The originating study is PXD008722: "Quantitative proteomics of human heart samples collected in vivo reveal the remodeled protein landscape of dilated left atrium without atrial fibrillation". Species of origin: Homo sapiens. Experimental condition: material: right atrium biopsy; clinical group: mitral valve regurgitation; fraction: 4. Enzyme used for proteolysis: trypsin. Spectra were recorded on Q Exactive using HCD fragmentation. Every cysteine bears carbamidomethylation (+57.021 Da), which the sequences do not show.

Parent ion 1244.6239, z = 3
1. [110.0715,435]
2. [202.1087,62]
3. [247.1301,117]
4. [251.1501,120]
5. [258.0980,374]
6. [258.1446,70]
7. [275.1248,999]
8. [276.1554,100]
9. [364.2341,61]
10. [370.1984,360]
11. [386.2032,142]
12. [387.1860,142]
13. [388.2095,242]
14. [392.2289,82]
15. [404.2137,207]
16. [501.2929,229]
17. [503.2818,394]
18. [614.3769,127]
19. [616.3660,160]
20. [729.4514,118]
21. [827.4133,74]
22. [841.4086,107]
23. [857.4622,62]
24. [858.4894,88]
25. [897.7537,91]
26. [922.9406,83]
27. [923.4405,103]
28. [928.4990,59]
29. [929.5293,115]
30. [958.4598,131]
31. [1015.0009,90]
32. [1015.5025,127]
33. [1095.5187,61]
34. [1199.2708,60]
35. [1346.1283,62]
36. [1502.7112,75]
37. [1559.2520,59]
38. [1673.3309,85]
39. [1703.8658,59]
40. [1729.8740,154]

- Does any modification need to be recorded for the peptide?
  Modifications to report: none.

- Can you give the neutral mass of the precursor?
  It is 3730.850 Da, since (m/z − 1.00728) × 3 gives that value.

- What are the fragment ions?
  276.16 [y2+], 404.21 [y3+], 503.28 [y4+], 616.37 [y5+], 729.45 [y6+], 858.49 [y7+], 929.53 [y8+], 1703.87 [y16+], 1502.71 [y28++], 275.12 [b2+], 388.21 [b3+], 501.29 [b4+], 251.15 [b4++], 614.38 [b5+], 857.46 [b7+], 928.50 [b8+], 841.41 [b15++], 922.94 [b16++], 958.46 [b17++], 1015.00 [b18++], 258.14 [y2-H2O+], 386.20 [y3-H2O+], 387.19 [y3-NH3+], 370.20 [b3-H2O+], 247.13 [a2+], 364.23 [internal HLI], 110.07 [imm. H], 923.44 [b16++ isotope], 1015.50 [b18++ isotope]

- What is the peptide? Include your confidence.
  - HHLIINEAMLEDAGHYALCTSGGQALAELIVQEK (0.99)

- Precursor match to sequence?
  The calculated m/z equals 1244.6222; accordingly, the error equals +1.4 ppm.